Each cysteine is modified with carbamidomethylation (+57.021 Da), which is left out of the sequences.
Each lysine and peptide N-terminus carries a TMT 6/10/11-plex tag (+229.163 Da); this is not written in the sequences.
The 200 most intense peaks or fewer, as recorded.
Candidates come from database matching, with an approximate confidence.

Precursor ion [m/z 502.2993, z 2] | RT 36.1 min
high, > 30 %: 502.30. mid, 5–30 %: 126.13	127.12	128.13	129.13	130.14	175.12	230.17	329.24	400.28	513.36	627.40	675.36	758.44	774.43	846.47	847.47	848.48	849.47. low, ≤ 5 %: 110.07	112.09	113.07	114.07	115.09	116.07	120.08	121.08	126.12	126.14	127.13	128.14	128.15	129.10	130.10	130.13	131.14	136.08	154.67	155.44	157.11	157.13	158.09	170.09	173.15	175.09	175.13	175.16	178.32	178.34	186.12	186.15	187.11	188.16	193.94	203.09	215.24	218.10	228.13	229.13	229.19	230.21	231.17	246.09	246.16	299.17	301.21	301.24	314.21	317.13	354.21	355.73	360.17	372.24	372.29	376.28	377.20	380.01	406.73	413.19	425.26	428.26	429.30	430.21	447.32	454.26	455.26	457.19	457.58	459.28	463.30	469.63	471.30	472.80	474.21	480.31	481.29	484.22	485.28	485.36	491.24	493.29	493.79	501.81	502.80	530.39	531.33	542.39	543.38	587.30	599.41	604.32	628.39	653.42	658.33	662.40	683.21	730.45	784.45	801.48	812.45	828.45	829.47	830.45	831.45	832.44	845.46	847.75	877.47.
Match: VALNMAR [0.99]
Modifications: only the fixed ones
Calculated monoisotopic mass: 1002.5847 Da
Intensity explained: 73%
Backbone bonds with an ion: 6 of 6
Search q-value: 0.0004
Protein match: Lymphokine-activated killer T-cell-originated protein kinase (PBK, Q96KB5)
Protein positions: 146-152
Taxon: Homo sapiens
Peaks accounted for: 502.30 p++; 627.40 b4; 127.12 reporter ion; 128.13 reporter ion; 175.12 y1; 230.17 tag ion; 126.13 reporter ion; 675.36 y6; 758.44 b5; 129.13 reporter ion; 513.36 b3; 400.28 b2; 130.14 reporter ion; 329.24 b1; 301.24 a1; 131.14 reporter ion; 158.09 y1-NH3; 229.13 y2-NH3; 730.45 a5; 474.21 y4-NH3; 604.32 y5; 299.17 internal-ALN; 360.17 y3-NH3; 491.24 y4; 599.41 a4; 246.16 y2; 493.79 p-NH3++; 228.13 internal-LN; 493.29 p-H2O++; 377.20 y3; 246.09 internal-NM; 485.36 a3; 430.21 internal-ALNM; 175.09 internal-MA-CO; 658.33 y6-NH3; 317.13 internal-NMA; 231.17 tag ion 13C; 112.09 immonium R-NH3; 126.12 reporter ion; 587.30 y5-NH3; 502.80 p++ 13C; 812.45 b6-NH3; 130.13 reporter ion; 127.13 reporter ion; 157.11 y1-H2O; 203.09 internal-MA; 218.10 internal-NM-CO; 126.14 reporter ion

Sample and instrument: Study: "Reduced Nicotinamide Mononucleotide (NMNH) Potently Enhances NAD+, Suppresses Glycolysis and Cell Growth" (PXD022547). This sample is of Homo sapiens origin. The protein sample was treated with trypsin for digestion. Instrument = Orbitrap Fusion Lumos; fragmentation = HCD.